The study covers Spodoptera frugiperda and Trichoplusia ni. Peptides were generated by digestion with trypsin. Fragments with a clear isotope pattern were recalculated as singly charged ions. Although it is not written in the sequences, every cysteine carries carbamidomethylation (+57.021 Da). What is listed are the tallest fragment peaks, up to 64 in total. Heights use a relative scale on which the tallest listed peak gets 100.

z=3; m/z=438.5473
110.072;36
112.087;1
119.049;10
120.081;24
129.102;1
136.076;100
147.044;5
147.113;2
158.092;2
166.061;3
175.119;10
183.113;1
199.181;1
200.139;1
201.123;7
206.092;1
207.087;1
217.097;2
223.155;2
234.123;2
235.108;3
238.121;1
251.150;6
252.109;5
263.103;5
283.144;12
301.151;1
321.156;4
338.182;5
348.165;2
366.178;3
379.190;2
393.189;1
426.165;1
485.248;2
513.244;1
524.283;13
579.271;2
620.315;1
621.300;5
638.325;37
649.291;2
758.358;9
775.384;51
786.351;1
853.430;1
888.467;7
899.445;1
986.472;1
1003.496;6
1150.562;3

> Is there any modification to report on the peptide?
No, none to report.

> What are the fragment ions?
175.119 = y(1) +R | 338.182 = y(2) +Y | 524.283 = y(4) +SV | 638.325 = y(5) +N | 775.384 = y(6) +H | 888.467 = y(7) +I | 1003.496 = y(8) +D | 1150.562 = y(9) +F | 426.165 = b(3) +YFD | 158.092 = y(1)-NH3 | 321.156 = y(2)-NH3 | 620.315 = y(5)-H2O | 621.300 = y(5)-NH3 | 758.358 = y(6)-NH3 | 379.190 = y(6)-H2O++ | 986.472 = y(8)-NH3 | 283.144 = a(2) | 223.155 = internal IH-CO | 235.108 = internal FD-CO | 251.150 = internal IH | 252.109 = internal HN | 263.103 = internal FD | 301.151 = internal NSV | 366.178 = internal DIH | 513.244 = internal FDIH | 110.072 = imm(H) | 112.087 = imm(R-NH3) | 120.081 = imm(F) | 136.076 = imm(Y)

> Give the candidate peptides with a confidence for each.
YFDIHNSVYR
Assignment confidence: 0.99
Alternatives: nothing close

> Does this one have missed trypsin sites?
Missed cleavages: none.